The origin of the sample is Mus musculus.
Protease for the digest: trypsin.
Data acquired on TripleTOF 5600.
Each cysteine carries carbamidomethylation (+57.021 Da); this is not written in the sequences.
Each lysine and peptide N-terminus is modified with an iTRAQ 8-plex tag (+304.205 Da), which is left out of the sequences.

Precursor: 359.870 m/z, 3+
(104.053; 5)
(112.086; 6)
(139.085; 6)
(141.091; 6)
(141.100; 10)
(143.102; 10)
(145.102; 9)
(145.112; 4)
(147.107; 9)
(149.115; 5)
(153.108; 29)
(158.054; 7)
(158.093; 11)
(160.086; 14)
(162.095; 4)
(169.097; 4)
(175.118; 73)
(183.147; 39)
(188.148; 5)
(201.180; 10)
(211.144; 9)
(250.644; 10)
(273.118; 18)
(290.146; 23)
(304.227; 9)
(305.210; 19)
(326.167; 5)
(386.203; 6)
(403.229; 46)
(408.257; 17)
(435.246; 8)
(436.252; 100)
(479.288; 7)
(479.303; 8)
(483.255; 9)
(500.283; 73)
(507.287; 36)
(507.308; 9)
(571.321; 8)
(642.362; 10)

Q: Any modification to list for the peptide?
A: No.

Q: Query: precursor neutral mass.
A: It is 1076.588 Da, since (m/z − 1.00728) × 3 gives that value.

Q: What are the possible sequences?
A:
- MAAPIDR - 99%

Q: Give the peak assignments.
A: b1 at 436.252, y4 at 500.283, y1 at 175.118, y3 at 403.229, int. PI-CO at 183.147, b2 at 507.287, y2 at 290.146, tag ion at 305.210, y2-NH3 at 273.118, a1 at 408.257, y1-NH3 at 158.093, y4 2+ at 250.644, y6 at 642.362, y4-NH3 at 483.255, int. PI at 211.144, y5 at 571.321, a2 at 479.288, y3-NH3 at 386.203, immonium R-NH3 at 112.086, immonium M at 104.053, int. AP at 169.097

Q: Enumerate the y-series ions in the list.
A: y1, y2, y3, y4, y5 and y6.

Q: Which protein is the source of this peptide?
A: Heterogeneous nuclear ribonucleoprotein M (Hnrnpm, Q9D0E1), residues 496 to 502.

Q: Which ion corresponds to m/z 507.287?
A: Peak at m/z 507.287, assigned b2: the first 2 residues (MA), charge 1+.

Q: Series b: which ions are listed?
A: b1 and b2.